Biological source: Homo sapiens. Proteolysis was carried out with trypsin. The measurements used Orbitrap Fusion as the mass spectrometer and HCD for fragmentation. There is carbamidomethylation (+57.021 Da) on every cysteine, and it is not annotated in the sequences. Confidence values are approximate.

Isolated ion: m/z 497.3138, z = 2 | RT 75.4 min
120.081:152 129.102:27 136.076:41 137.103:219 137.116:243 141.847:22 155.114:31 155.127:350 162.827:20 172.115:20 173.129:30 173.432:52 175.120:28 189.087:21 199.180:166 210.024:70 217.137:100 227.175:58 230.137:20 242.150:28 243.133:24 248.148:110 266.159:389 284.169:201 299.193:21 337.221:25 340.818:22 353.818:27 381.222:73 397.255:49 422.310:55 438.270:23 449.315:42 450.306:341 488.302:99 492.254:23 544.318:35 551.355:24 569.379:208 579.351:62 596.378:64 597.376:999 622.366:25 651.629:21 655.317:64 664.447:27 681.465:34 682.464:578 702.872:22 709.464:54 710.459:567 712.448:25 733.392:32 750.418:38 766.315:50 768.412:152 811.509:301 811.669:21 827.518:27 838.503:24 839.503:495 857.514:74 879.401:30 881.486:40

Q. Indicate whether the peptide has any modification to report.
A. Yes. Mods: a heavy SILAC label on R1 and a heavy SILAC label on K8.

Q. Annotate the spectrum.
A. 155.127 (y1 +K(+8)), 284.169 (y2 +E), 397.255 (y3 +I), 544.318 (y4 +F), 827.518 (y7 +VAI), 337.221 (b3 +R(+10)VA), 450.306 (b4 +I), 597.376 (b5 +F), 299.193 (b5²⁺), 710.459 (b6 +I), 839.503 (b7 +E), 137.116 (y1-H2O), 266.159 (y2-H2O), 422.310 (a4), 569.379 (a5), 682.464 (a6), 811.509 (a7), 488.302 (precursor-H2O²⁺), 243.133 (internal IE), 120.081 (immonium F)

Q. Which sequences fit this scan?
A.
#1 R(+10)VAIFIEK(+8): 0.99

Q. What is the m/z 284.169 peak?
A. Peak m/z 284.169 -> y2: the last 2 residues (EK), charge 1+.